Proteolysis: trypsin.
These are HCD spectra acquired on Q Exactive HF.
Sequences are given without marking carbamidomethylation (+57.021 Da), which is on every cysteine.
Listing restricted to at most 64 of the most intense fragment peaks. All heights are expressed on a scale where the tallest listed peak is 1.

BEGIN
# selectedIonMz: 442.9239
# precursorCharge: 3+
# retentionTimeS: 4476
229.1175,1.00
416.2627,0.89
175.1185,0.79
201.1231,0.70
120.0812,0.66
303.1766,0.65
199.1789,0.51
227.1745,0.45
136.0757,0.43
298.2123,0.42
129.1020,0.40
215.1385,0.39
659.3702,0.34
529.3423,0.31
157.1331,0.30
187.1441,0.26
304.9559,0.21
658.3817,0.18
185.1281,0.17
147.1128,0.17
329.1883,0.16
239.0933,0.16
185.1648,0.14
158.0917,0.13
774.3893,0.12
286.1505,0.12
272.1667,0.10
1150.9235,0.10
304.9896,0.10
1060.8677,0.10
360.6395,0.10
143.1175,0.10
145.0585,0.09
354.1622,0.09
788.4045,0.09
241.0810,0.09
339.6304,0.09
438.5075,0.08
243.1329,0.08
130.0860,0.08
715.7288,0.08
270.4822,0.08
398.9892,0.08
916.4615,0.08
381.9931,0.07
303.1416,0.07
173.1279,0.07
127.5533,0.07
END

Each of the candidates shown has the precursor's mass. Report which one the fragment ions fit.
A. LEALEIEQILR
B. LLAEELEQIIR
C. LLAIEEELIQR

LLAIEEELIQR (C). Series b and y, matched ions: 4 for A, 5 for B and 8 for C.

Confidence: very strong, 99%
Interpreted peaks: 158.0917 [y1-NH3]; 175.1185 [y1]; 199.1789 [a2]; 227.1745 [b2]; 286.1505 [y2-NH3]; 298.2123 [b3]; 303.1766 [y2]; 416.2627 [y3]; 529.3423 [y4]; 658.3817 [y5]; 916.4615 [y7]